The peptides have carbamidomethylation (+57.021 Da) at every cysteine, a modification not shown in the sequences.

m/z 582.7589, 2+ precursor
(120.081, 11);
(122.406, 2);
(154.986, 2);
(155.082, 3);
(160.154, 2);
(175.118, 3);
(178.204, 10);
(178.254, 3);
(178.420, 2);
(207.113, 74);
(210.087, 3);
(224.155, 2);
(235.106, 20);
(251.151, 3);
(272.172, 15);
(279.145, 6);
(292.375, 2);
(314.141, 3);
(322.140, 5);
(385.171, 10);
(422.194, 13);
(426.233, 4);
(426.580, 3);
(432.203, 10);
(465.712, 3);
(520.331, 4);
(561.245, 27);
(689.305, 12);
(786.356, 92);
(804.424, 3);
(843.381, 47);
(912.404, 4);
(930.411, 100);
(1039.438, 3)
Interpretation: SFSRSYDM(ox)R
Confidence: good, 90%
Other contenders: n/a
Chemical formula: C48H73N15O17S
Calculated mass: 1163.5030 Da
Mass error: +0.2 ppm
Precursor neutral mass: 1163.503 Da
Stretches of unproven order: S1-F2, R4-M8
Assignments:
* 175.118 = y1
* 843.381 = y6
* 422.194 = y6(2+)
* 930.411 = y7
* 465.712 = y7(2+)
* 235.106 = b2
* 322.140 = b3
* 912.404 = y7-H2O
* 207.113 = a2
* 120.081 = immonium F

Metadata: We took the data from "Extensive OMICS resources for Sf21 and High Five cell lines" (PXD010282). The study covers Spodoptera frugiperda and Trichoplusia ni. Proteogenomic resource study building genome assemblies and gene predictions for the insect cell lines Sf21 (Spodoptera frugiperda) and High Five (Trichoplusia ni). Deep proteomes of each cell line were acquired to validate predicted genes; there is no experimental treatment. Experimental condition: strain: High Five; material: cells; extract: tryptic peptides, high pH reversed-phase prefractionated; method: MaxQuant Andromeda peak list, HCD FTMS. The sample was digested using trypsin. Charge deconvolution was applied to those fragments whose charge was readable.